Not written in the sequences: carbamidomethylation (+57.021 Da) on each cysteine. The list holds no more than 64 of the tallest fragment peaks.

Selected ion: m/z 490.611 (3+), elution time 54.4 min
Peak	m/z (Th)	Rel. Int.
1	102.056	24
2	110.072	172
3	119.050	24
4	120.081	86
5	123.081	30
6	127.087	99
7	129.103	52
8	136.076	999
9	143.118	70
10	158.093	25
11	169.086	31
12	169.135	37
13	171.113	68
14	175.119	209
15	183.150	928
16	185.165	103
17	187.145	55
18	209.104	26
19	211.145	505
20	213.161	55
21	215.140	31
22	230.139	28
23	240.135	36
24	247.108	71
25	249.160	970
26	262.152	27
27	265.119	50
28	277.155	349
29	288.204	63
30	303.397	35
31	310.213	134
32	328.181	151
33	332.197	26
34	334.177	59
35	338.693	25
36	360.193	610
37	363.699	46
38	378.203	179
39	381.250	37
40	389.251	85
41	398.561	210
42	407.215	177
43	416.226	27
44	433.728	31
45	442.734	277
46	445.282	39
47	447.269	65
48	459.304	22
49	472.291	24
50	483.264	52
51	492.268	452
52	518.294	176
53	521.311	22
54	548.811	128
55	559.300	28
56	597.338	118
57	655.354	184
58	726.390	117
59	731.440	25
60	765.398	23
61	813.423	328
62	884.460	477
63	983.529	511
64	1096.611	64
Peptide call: YIPIVASAHETIR
Certainty: 99%
Alternative assignments: n/a
Molecular formula: C67H108N18O19
Intensity explained: 83%
Bond coverage: 11 of 12
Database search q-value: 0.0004
Protein: F420-dependent methylenetetrahydromethanopterin dehydrogenase (mtd, Q6M099)
Position in protein: 224-236
Organism: Methanococcus maripaludis
Order not shown by the fragments: Y1-I2
Matched peaks: {"102.056": "Imm-E", "110.072": "Imm-H", "136.076": "Imm-Y", "143.118": "int(VA-CO)", "158.093": "y1-NH3", "171.113": "int(VA)", "175.119": "y1", "183.150": "int(IP-CO)", "185.165": "int(IV-CO)", "187.145": "int(TI-CO)", "209.104": "int(AH)", "211.145": "int(IP)", "213.161": "int(IV)", "215.140": "int(TI)", "249.160": "a2", "277.155": "b2", "288.204": "y2", "310.213": "int(PIV)", "328.181": "y5²⁺", "363.699": "y6²⁺", "381.250": "int(PIVA)", "389.251": "y3", "398.561": "y11³⁺", "407.215": "y7²⁺", "433.728": "y8-H2O²⁺", "442.734": "y8²⁺", "483.264": "y9-H2O²⁺", "492.268": "y9²⁺", "518.294": "y4", "548.811": "y10²⁺", "597.338": "y11²⁺", "655.354": "y5", "726.390": "y6", "813.423": "y7", "884.460": "y8", "983.529": "y9", "1096.611": "y10"}

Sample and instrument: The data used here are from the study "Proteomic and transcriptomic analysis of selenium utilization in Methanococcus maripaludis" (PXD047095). Organism(s): Methanococcus maripaludis. Sample details: strain: JJ (DSM 2067); genome: CP026606; material: cells; medium: McSe medium. Protein cleavage by trypsin. The measurements used Q Exactive as the mass spectrometer and HCD for fragmentation.